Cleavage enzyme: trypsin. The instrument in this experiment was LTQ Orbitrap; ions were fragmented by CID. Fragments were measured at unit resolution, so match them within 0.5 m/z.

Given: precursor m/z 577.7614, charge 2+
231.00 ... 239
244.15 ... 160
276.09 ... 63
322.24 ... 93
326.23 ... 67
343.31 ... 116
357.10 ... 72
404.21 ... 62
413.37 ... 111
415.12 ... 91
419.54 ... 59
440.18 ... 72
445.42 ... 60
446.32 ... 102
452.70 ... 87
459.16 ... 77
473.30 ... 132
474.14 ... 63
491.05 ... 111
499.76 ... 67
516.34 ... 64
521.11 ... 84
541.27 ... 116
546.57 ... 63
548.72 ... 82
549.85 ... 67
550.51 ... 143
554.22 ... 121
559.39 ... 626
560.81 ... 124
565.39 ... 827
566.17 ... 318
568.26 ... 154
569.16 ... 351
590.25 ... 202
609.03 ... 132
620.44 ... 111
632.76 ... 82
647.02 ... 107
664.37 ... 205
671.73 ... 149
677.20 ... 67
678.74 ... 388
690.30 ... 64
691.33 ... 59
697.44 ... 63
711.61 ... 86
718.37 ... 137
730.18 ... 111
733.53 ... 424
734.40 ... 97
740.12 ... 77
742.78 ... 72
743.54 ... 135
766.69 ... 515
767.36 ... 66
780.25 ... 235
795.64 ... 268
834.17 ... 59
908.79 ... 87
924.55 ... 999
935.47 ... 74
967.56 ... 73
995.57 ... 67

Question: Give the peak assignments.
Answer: 322.24 is y2 | 565.39 is y4 | 664.37 is y5 | 795.64 is y6 | 924.55 is y7 | 231.00 is b2 | 491.05 is b4 | 590.25 is b5 | 718.37 is b6 | 473.30 is b4-H2O | 690.30 is a6 | 569.16 is precursor-H2O++

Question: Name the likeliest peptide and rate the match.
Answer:
* TEEMVQDFR (confidence 99%)